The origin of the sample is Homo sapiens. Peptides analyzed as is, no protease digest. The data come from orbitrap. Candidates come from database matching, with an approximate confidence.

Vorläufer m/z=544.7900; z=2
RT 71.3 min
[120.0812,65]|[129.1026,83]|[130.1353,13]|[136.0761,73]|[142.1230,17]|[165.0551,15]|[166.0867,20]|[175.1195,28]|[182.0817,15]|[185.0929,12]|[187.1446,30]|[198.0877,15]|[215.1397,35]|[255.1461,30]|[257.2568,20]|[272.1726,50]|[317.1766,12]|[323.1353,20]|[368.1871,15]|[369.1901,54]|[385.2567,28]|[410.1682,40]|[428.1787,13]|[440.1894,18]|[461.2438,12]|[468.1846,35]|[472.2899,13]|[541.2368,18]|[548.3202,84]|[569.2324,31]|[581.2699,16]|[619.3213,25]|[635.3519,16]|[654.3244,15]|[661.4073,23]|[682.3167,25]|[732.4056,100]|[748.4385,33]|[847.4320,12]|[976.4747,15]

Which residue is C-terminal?
R, that is, arginine.

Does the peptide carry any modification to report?
Yes, this peptide has cyclisation to pyroglutamate on the N-terminus.

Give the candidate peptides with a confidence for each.
(-17.03)-QTQSIYIPR
Estimated probability: 0.99

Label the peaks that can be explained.
y1 = 175.1195, y2 = 272.1726, y3 = 385.2567, y4 = 548.3202, y5 = 661.4073, y6 = 748.4385, b4 = 428.1787, y2-17 = 255.1461, b3-18 = 323.1353, b4-18 = 410.1682, a2 = 185.0929, immonium Y = 136.0761